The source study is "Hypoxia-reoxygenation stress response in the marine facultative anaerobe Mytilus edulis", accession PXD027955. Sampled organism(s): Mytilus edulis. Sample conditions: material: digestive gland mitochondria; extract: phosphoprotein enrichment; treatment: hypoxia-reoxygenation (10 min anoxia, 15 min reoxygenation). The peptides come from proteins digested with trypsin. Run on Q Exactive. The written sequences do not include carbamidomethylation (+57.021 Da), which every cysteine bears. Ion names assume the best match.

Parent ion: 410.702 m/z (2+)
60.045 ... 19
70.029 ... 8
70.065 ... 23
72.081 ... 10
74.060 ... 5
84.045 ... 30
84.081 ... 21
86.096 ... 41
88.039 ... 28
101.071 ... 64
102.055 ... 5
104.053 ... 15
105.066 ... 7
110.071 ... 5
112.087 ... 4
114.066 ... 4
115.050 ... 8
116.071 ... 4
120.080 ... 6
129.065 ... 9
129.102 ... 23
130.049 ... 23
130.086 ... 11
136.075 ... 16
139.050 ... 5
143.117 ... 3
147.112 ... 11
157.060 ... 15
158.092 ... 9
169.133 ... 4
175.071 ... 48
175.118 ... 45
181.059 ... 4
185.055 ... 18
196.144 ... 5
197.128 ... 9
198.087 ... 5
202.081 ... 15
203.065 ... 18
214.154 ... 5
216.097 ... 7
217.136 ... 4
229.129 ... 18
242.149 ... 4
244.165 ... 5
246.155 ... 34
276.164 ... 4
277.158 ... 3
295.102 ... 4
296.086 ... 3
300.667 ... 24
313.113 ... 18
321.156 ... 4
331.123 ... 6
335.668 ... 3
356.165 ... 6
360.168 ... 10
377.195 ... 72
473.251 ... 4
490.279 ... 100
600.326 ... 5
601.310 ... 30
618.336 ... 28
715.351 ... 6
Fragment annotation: 60.045: imm(S), 84.045: imm(Q-NH3), 86.096: imm(L/I), 88.039: a1+, 101.071: imm(Q), 104.053: imm(M), 112.087: imm(R-NH3), 158.092: y1-NH3+, 175.071: a2+, 175.118: y1+, 185.055: b2-H2O+, 198.087: SQ-H2O internal, 203.065: b2+, 214.154: QL-CO internal, 216.097: SQ internal, 229.129: y2-NH3+, 242.149: QL internal, 246.155: y2+, 313.113: b3-H2O+, 331.123: b3+, 360.168: y3-NH3+, 377.195: y3+, 473.251: y4-NH3+, 490.279: y4+, 601.310: y5-NH3+, 618.336: y5+
Interpretation: DSQLMAR (0.99)
Formula: C32H57N11O12S
Matched intensity: 67%
Cleavages seen: 5 of 6
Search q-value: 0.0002
Protein match: Tetraspanin (MEDL_24028, A0A8S3RYR7)
Position in protein: 121-127
Measured neutral mass: 819.389 Da
Stretches of unproven order: D1-S2